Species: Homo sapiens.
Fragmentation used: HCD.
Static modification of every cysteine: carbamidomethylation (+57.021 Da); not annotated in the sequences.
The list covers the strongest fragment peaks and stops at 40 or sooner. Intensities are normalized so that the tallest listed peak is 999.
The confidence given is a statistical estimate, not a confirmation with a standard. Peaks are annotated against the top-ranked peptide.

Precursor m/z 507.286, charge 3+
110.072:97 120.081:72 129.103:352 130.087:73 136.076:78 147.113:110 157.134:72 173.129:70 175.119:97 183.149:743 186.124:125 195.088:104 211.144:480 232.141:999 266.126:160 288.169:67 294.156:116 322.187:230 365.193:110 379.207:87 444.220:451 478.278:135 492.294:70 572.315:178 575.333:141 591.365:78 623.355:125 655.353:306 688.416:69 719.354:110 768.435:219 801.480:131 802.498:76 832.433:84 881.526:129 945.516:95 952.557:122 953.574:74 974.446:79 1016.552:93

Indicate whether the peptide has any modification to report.
Yes, namely oxidation on M9.

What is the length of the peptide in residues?
14 amino acid residues.

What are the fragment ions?
y(1) +R = 175.119, y(2) +G = 232.141, y(4) +PD = 444.220, y(5) +K = 572.315, y(6) +M[Oxidation] = 719.354, y(7) +L = 832.433, y(8) +L = 945.516, y(9) +A = 1016.552, y(12)^2 +VGH = 655.353, b(2) +PL = 211.144, b(6) = 575.333, b(6)^2 = 288.169, b(7) +L = 688.416, y(7)-CH4SO = 768.435, y(8)-CH4SO = 881.526, y(9)-CH4SO = 952.557, y(12)-CH4SO^2 = 623.355, a(2) = 183.149, int GH = 195.088, int GHA = 266.126, int VGH = 294.156, int HAL = 322.187, int VGHA = 365.193, int GHAL = 379.207, immonium H = 110.072

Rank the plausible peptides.
#1 PLVGHALLM[Oxidation]KPDGR: 0.99

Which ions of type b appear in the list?
b2, b6 and b7.